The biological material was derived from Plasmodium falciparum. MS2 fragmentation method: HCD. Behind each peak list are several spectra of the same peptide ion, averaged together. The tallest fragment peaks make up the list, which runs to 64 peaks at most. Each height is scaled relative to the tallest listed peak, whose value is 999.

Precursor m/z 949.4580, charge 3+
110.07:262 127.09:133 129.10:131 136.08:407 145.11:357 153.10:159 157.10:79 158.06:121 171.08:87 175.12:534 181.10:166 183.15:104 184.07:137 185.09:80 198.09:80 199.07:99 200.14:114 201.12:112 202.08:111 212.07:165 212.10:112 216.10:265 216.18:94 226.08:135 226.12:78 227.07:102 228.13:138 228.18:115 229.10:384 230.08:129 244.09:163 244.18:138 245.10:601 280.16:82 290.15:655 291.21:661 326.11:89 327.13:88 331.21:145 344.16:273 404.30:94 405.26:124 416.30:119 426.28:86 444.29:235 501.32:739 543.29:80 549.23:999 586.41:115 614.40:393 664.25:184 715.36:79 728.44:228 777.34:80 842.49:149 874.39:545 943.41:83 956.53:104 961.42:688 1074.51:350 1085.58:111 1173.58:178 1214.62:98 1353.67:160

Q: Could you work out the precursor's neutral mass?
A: Subtract 1.00728 from the m/z and multiply the result by 3: 2845.352 Da.

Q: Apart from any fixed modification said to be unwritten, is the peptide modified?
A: Yes, specifically an iTRAQ 4-plex tag on the N-terminus and oxidation on M14.

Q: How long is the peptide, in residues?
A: 25 residues.

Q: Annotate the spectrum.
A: y1 +R = 175.12, y2 +D = 290.15, y5 +GSD = 549.23, y6 +D = 664.25, y7 +L = 777.34, y8 +P = 874.39, y9 +S = 961.42, y10 +I = 1074.51, y11 +V = 1173.58, b1 +[+144.1021]-V = 244.18, b2 +S = 331.21, b3 +L = 444.29, b4 +G = 501.32, b5 +I = 614.40, b6 +N = 728.44, b7 +N = 842.49, b8 +N = 956.53, b9 +E = 1085.58, b10 +E = 1214.62, y9-H2O = 943.41, y13-CH4SO = 1353.67, b3-H2O = 426.28, a1 = 216.18, a3 = 416.30, a5 = 586.41, internal SP-CO = 157.10, internal SP = 185.09, internal NT-H2O = 198.09, internal IN-CO = 200.14, internal SL = 201.12, internal NT = 216.10, internal NE-H2O = 226.08, internal IN = 228.13, internal NN = 229.10, internal NE = 244.09, internal PM[+15.9949] = 245.10, internal PM[+15.9949]V = 344.16, whole tag = 145.11

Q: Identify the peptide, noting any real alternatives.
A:
#1 [+144.1021]-VSLGINNNEENTPM[+15.9949]VISPLDGSDDR [0.99]

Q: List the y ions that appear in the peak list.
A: y1, y2, y5, y6, y7, y8, y9, y10 and y11.